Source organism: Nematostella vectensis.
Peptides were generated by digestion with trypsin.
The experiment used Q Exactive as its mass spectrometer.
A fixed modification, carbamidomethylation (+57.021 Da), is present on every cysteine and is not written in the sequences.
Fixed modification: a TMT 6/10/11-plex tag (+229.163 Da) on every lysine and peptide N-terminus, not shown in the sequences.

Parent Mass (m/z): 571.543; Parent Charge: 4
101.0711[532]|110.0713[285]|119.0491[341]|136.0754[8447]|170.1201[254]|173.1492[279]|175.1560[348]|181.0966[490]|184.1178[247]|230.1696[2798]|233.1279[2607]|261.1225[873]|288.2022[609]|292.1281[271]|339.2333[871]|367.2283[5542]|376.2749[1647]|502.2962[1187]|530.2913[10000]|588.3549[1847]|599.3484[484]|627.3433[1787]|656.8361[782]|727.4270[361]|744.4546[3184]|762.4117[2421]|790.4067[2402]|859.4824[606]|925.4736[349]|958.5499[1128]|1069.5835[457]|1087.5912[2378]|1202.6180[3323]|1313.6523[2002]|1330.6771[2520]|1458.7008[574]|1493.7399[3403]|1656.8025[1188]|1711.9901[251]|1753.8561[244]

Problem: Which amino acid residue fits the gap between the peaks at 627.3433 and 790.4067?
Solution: A gap of 163.0634 fits tyrosine (Y), residue mass 163.0633.

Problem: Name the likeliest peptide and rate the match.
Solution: HYPYYQDEVDRPDK 99%

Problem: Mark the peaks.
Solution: 530.2913 (b2) | 136.0754 (imm Y) | 367.2283 (b1) | 1493.7399 (y10) | 1202.6180 (y8) | 744.4546 (y4) | 230.1696 (intact tag) | 233.1279 (internal YP-CO) | 1330.6771 (y9) | 762.4117 (a4) | 790.4067 (b4) | 1087.5912 (y7) | 1313.6523 (y9-NH3) | 588.3549 (y3) | 627.3433 (b3) | 376.2749 (y1) | 1656.8025 (y11) | 502.2962 (a2) | 958.5499 (y6) | 261.1225 (internal YP) | 339.2333 (a1) | 656.8361 (y9-H2O^2) | 859.4824 (y5) | 101.0711 (imm Q) | 599.3484 (a3) | 1069.5835 (y7-H2O) | 727.4270 (y4-NH3) | 110.0713 (imm H) | 292.1281 (internal YQ) | 184.1178 (b1^2) | 1753.8561 (y12)

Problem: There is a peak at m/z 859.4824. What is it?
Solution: The signal at m/z 859.4824 is annotated y5: the last 5 residues (DRPDK), charge 1+.

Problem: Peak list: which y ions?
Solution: y1, y3, y4, y5, y6, y7, y8, y9, y10, y11 and y12.

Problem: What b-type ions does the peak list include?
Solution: b1, b2, b3 and b4.

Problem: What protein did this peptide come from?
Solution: Purple acid phosphatase (NEMVEDRAFT_v1g208279, A7S863), residues 348 to 361.